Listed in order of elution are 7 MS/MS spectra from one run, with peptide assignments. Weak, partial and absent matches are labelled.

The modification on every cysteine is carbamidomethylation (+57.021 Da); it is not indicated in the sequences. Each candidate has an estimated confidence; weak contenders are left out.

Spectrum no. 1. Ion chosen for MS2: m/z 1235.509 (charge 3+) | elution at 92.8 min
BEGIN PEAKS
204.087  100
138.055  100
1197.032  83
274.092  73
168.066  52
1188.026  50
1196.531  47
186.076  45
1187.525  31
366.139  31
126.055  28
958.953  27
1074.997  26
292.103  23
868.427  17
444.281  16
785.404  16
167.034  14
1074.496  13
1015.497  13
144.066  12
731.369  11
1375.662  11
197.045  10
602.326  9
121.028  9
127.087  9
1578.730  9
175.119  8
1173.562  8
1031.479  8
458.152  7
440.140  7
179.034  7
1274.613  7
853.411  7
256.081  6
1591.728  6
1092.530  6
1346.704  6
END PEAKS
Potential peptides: {"EDSGSPDLSETTSAFHEANLER and O-linked sugar of composition HexNAc2Hex2NeuAc2 (+1312.455 Da), position not fixed by the fragments": "90%"}
Annotated peaks: {"ox HexNAc fragment": 138.055, "ox HexNAc fragment": 144.066, "ox HexNAc-2H2O": 168.066, "y1": 175.119, "ox HexNAc-H2O": 186.076, "ox HexNAc": 204.087, "ox NeuAc-H2O": 274.092, "ox NeuAc": 292.103, "ox HexHexNAc": 366.139, "b5-H2O": 458.152, "y5": 602.326, "y6": 731.369, "y7": 868.427, "y17 2+": 958.953, "y8": 1015.497, "y20 2+": 1074.496, "y20 2+ 13C": 1074.997, "y10": 1173.562, "Y0 2+": 1196.531, "Y0 2+ 13C": 1197.032, "y11": 1274.613, "y12": 1375.662, "y14": 1591.728}

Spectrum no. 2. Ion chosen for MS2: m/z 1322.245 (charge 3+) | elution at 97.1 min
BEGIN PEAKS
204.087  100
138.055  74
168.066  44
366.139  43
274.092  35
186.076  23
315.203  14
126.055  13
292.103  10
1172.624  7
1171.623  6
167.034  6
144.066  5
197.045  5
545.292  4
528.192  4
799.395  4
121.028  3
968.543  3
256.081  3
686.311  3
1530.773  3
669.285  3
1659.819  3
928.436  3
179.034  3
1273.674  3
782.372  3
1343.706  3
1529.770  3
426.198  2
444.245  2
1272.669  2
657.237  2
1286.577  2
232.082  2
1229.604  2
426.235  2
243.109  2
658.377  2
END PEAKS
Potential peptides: no reliable match

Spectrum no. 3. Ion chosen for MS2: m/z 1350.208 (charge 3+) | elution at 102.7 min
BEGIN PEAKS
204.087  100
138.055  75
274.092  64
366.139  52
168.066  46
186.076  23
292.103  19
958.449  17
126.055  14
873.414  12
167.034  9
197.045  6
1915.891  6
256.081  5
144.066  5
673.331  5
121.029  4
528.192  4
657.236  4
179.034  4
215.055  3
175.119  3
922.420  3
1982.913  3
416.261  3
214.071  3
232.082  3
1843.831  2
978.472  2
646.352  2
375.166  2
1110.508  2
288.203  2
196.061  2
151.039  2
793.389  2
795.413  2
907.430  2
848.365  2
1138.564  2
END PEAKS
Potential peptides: none found

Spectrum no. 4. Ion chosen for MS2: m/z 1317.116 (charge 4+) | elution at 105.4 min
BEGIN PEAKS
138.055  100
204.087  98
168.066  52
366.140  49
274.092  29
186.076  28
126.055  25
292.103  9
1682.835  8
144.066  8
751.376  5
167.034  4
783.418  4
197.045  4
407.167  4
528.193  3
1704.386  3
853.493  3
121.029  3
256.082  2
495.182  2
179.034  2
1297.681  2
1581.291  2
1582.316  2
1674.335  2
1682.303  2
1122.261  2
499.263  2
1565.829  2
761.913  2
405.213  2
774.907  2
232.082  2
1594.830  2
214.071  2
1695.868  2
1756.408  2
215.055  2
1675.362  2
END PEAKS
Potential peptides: no reliable match

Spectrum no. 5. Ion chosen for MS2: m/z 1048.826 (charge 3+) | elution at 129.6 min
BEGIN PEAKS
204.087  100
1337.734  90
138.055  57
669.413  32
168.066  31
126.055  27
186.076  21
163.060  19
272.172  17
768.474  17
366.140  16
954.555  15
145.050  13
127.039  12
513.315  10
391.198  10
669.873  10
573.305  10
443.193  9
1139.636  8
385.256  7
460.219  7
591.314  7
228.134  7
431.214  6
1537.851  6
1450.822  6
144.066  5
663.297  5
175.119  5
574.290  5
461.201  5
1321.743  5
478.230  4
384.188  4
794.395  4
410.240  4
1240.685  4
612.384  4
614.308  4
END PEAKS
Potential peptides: unknown

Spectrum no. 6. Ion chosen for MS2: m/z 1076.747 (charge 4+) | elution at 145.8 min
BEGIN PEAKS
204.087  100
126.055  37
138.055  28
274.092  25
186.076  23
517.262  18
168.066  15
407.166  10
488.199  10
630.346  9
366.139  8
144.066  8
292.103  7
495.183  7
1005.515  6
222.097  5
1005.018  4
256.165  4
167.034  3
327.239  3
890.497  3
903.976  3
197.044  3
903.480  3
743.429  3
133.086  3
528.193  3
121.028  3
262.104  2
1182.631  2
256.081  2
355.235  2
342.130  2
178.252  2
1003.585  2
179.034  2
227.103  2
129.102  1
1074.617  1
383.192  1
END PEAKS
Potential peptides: unknown

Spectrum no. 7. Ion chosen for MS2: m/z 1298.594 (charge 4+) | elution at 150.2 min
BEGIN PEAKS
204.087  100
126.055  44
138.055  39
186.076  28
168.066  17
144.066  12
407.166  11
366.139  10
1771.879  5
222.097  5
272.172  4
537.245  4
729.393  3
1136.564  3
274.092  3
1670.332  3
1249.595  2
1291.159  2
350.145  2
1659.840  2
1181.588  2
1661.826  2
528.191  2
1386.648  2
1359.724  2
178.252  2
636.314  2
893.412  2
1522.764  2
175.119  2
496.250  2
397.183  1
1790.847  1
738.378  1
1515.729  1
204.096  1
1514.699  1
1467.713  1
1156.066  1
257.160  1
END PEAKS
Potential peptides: {"VPNNALEGLENLTALYLQHNEIQEVGSSMR with an N-glycan of about 1851 Da, composition not settled, taking the precursor as the M+1 isotope peak": "90%"}
Annotated peaks: {"ox HexNAc fragment": 138.055, "ox HexNAc fragment": 144.066, "ox HexNAc-2H2O": 168.066, "y1": 175.119, "ox HexNAc-H2O": 186.076, "ox HexNAc": 204.087, "ox HexHexNAc": 366.139, "int(PNNA)": 397.183, "b5": 496.250, "ox Hex2HexNAc": 528.191, "y5": 537.245, "y6": 636.314, "b7": 738.378, "y8": 893.412, "Y1 3+": 1181.588, "y11": 1249.595, "y12": 1386.648, "y13": 1514.699, "Y0 2+": 1670.332, "Y1 2+": 1771.879, "y15": 1790.847}

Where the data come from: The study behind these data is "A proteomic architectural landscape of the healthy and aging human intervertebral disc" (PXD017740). Derived from Homo sapiens. Sample conditions: material: intervertebral disc; extract: 4M guanidine hydrochloride extract, tryptic peptides; fraction: high pH reversed-phase fraction 2. The digestion used trypsin. Note that the data were acquired on Orbitrap Fusion Lumos with HCD fragmentation.